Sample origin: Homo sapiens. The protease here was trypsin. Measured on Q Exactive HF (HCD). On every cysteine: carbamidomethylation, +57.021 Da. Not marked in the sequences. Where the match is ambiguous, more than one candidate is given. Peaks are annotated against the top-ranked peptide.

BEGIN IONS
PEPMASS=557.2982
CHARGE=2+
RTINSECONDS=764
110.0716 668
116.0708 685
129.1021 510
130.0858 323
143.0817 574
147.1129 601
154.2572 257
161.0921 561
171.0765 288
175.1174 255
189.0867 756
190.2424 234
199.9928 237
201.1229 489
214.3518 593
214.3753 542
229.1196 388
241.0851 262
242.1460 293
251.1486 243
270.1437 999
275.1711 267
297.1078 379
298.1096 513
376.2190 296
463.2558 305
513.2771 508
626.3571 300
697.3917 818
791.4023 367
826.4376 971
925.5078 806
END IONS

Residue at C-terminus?
Lysine, K.

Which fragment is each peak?
147.1129 y(1) +K | 275.1711 y(2) +Q | 376.2190 y(3) +T | 513.2771 y(4) +H | 626.3571 y(5) +L | 697.3917 y(6) +A | 826.4376 y(7) +E | 925.5078 y(8) +V | 463.2558 y(8)^2 | 189.0867 b(2) +ST | 129.1021 y(1)-H2O | 130.0858 y(1)-NH3 | 171.0765 b(2)-H2O | 270.1437 b(3)-H2O | 161.0921 a(2) | 201.1229 int(TV) | 229.1196 int(VE) | 251.1486 int(LH) | 110.0716 H immonium

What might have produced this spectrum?
1. STVEALHTQK: high

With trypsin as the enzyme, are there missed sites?
Zero.